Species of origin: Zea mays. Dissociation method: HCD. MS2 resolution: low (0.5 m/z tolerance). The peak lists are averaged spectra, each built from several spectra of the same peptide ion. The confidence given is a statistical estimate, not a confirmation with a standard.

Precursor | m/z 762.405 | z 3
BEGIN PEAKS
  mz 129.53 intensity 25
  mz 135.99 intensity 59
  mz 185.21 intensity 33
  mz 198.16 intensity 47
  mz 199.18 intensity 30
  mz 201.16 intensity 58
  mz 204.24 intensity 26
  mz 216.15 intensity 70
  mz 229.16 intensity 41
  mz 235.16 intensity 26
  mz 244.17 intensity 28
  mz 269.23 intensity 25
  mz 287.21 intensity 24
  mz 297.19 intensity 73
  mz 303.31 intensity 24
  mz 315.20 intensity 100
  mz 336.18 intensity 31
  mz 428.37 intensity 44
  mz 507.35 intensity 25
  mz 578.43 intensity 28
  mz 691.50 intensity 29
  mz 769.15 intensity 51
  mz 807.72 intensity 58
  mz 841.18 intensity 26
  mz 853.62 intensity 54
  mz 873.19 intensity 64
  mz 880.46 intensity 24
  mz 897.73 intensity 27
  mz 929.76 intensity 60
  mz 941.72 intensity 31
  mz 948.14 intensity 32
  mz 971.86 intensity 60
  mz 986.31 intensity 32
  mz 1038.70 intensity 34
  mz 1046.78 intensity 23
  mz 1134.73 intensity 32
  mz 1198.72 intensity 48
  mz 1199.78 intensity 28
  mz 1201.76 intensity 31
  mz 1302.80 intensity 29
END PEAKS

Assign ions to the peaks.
[(204.24, "y2 +GK"), (303.31, "y3 +V"), (507.35, "y5 +GM(+15.99)"), (578.43, "y6 +A"), (691.50, "y7 +L"), (941.72, "y9 +HL"), (1198.72, "y12 +GAE"), (807.72, "y16^2"), (873.19, "y17^2 +M"), (929.76, "y18^2 +I"), (986.31, "y19^2 +I"), (216.15, "b2 +NT"), (315.20, "b3 +V"), (428.37, "b4 +I"), (198.16, "b2-H2O"), (287.21, "a3"), (1199.78, "y12 13C")]

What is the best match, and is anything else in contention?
{"NTVIIMTSNLGAEHLLAGM(+15.99)VGK": "99%"}

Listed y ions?
y2, y3, y5, y6, y7, y9, y12, y16, y17, y18 and y19.

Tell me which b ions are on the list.
b2, b3 and b4.

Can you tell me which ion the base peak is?
m/z 315.20 corresponds to b3, i.e. the first 3 residues (NTV), charge 1+.

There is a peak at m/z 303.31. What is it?
For m/z 303.31, the assignment is y3: the last 3 residues (VGK), charge 1+.